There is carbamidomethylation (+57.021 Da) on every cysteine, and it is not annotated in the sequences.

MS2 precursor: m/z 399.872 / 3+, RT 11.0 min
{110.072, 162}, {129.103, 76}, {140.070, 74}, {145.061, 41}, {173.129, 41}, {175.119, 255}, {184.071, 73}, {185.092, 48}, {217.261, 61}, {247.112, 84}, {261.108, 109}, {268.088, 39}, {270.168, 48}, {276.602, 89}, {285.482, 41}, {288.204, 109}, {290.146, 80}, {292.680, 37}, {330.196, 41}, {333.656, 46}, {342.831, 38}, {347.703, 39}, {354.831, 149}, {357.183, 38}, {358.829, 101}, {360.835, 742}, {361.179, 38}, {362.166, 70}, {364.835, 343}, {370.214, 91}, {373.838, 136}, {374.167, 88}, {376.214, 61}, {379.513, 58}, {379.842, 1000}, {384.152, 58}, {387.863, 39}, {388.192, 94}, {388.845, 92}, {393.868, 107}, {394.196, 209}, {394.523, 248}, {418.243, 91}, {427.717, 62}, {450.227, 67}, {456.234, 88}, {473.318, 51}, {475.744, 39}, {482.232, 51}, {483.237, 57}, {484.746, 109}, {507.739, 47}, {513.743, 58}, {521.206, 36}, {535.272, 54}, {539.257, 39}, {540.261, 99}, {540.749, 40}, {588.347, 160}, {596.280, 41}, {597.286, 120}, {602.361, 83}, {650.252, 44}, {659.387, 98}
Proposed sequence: QTGDHAGIKDR
Posterior probability: 99%
Next best: nothing close
Modified residues: none
Calculated mass: 1196.5898 Da
Matched intensity: 26%
Protein: Stimulator of interferon genes protein (STING1, Q86WV6)
Position in protein: 228-238
Taxon: Homo sapiens
Precursor neutral mass: 1196.594 Da
Peptide ends: one end was not made by the enzyme
Residues whose order the peaks leave open: D4-H5, G7-I8
Assigned peaks:
| m/z | ion |
|---|---|
| 175.119 | y1 |
| 290.146 | y2 |
| 418.243 | y3 |
| 588.347 | y5 |
| 659.387 | y6 |
| 330.196 | y6++ |
| 456.234 | y8++ |
| 484.746 | y9++ |
| 535.272 | y10++ |
| 357.183 | y10+++ |
| 475.744 | y9-H2O++ |
| 384.152 | b4-H2O |
| 521.206 | b5-H2O |
| 261.108 | b5-H2O++ |
| 650.252 | b7-NH3 |
| 393.868 | prec-H2O+++ |
| 394.196 | prec-NH3+++ |
| 110.072 | imm(H) |

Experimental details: The sample was sourced from Homo sapiens. The digest was prepared with trypsin. Tandem mass spectra were obtained on Q Exactive by means of HCD fragmentation.